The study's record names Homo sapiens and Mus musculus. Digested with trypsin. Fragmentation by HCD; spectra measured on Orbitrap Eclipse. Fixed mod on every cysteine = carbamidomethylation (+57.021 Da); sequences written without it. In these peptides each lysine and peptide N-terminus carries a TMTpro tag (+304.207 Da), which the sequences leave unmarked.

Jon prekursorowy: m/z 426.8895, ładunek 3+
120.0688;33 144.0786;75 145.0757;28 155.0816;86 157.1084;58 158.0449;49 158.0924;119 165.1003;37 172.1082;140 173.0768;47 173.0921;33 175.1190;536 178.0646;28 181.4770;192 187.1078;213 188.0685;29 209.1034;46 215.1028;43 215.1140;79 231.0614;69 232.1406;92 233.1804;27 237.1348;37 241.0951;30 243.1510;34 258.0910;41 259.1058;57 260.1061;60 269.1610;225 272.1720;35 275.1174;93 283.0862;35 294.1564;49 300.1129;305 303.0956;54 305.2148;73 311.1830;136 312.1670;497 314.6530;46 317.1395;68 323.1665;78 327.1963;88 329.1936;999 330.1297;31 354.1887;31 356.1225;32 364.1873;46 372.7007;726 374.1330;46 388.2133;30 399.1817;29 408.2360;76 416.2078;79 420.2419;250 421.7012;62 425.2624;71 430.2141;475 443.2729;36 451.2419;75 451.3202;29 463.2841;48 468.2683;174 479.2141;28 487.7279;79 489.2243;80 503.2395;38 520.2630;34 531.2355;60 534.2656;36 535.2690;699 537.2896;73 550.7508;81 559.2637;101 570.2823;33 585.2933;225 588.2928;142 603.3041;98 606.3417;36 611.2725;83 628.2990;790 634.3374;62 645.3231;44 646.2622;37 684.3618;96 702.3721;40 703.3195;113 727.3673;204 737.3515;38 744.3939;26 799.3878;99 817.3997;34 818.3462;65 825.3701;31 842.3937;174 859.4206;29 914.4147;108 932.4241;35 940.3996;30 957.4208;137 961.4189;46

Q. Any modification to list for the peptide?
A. Yes. Reportable: deamidation on N1.

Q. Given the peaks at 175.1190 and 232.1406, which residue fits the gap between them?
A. The residue matching the gap of 57.0216 is glycine (G), residue mass 57.0215.

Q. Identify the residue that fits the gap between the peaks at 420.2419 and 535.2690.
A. The spacing comes out at 115.0271. That corresponds to aspartate (D), residue mass 115.0269.

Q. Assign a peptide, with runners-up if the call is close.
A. N[Deamidated]DVCRPGR
Reliability: 99%
Could also be: none found

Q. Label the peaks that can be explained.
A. int. PG = 155.0816, y1-H2O = 157.1084, y1-NH3 = 158.0924, y3++ = 165.1003, y1 = 175.1190, int. DV-CO = 187.1078, int. DV = 215.1028, y2-NH3 = 215.1140, y2 = 232.1406, y4++ = 243.1510, int. VC = 260.1061, cleaved tag = 305.2148, y3-H2O = 311.1830, y3-NH3 = 312.1670, y5-NH3++ = 314.6530, int. CR = 317.1395, y5++ = 323.1665, y3 = 329.1936, y6-NH3++ = 364.1873, y6++ = 372.7007, int. VCR = 416.2078, b1 = 420.2419, y7-NH3++ = 421.7012, y7++ = 430.2141, y4-NH3 = 468.2683, int. DVCR = 531.2355, b2 = 535.2690, a3 = 606.3417, y5-NH3 = 628.2990, b3 = 634.3374, y5 = 645.3231, y6-NH3 = 727.3673, y6 = 744.3939, y7-NH3 = 842.3937, y7 = 859.4206